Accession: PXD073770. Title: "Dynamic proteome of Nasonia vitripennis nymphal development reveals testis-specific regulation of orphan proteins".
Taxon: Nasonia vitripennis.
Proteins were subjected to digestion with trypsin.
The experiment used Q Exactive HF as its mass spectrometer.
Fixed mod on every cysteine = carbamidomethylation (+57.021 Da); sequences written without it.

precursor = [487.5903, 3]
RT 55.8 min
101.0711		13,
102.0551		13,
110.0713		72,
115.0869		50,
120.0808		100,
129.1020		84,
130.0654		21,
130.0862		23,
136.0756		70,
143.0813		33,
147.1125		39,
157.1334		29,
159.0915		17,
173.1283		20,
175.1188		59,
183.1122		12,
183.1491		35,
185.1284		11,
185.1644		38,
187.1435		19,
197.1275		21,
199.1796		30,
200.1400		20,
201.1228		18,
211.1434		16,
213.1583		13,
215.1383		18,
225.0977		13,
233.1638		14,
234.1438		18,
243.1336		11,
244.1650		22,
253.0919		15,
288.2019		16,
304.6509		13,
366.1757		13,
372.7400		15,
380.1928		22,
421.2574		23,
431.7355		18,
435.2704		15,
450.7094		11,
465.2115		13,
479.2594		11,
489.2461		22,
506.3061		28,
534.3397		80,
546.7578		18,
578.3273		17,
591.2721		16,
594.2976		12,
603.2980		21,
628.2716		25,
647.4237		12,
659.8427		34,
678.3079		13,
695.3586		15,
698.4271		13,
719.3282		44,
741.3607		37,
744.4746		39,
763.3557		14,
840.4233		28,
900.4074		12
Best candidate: AALLDHVIYCASK [confident]
Modifications: only the fixed ones | Molecular formula: C65H105N17O19S | Matched intensity: 38% | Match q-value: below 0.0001 | Source protein: L-xylulose reductase (107980890, A0A7M7IRU3) | Protein positions: 141-153 | Protein's organism: Nasonia vitripennis
Fragment matches:
110.0713 immonium H
115.0869 a2
129.1020 y1-H2O
130.0862 y1-NH3
136.0756 immonium Y
143.0813 b2
147.1125 y1
234.1438 y2
366.1757 internal LDH
465.2115 y4
479.2594 internal LLDH
489.2461 y8²⁺
546.7578 y9²⁺
594.2976 y10-H2O²⁺
603.2980 y10²⁺
628.2716 y5
659.8427 y11²⁺
695.3586 y12²⁺
741.3607 y6
840.4233 y7